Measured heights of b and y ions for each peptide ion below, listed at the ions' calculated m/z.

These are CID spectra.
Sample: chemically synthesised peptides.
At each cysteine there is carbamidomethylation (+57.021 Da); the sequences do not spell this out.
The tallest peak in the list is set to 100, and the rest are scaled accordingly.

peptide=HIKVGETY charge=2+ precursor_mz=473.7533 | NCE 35
182.081 = 25 y1; 251.150 = 52 b2; 268.171 = 1 b5^2; 283.129 = 29 y2; 332.692 = 5 b6^2;
379.245 = 4 b3; 383.216 = 59 b7^2; 535.335 = 4 b5; 568.261 = 5 y5; 664.378 = 29 b6;
696.356 = 100 y6; 765.425 = 21 b7; 809.440 = 49 y7

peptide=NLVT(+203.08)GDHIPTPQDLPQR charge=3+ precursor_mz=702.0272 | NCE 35
200.619 = 4 y3^2; 228.134 = 16 b2; 303.178 = 3 y2; 327.203 = 28 b3; 400.230 = 9 y3;
427.230 = 24 y7^2; 477.754 = 1 y8^2; 513.314 = 13 y4; 526.280 = 8 y9^2; 527.264 = 5 b8^2;
575.791 = 3 b9^2; 582.822 = 5 y10^2; 626.314 = 10 b10^2; 628.341 = 100 y5; 651.352 = 7 y11^2;
674.841 = 9 b11^2; 688.351 = 4 b5; 737.376 = 15 y13^2; 756.400 = 3 y6; 796.384 = 4 b13^2;
803.378 = 3 b6; 853.453 = 4 y7; 889.439 = 76 y14^2; 901.452 = 2 b15^2; 938.974 = 94 y15^2;
940.437 = 24 b7; 954.500 = 7 y8; 965.481 = 3 b16^2; 1051.553 = 5 y9; 1053.521 = 2 b8;
1251.622 = 1 b10; 1301.696 = 1 y11

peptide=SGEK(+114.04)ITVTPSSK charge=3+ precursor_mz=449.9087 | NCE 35
145.061 = 2 b2; 209.618 = 6 y4^2; 260.142 = 19 y5^2; 274.103 = 6 b3; 309.676 = 17 y6^2;
315.166 = 21 b5^2; 321.177 = 3 y3; 360.200 = 64 y7^2; 365.690 = 58 b6^2; 415.224 = 45 b7^2;
416.742 = 8 y8^2; 418.230 = 74 y4; 465.748 = 34 b8^2; 514.275 = 1 b9^2; 516.241 = 7 b4;
519.277 = 100 y5; 537.811 = 5 y9^2; 557.791 = 4 b10^2; 601.307 = 4 b11^2; 602.333 = 9 y10^2;
618.346 = 69 y6; 629.325 = 51 b5; 630.843 = 10 y11^2; 719.393 = 35 y7; 730.373 = 16 b6;
829.441 = 9 b7; 930.489 = 1 b8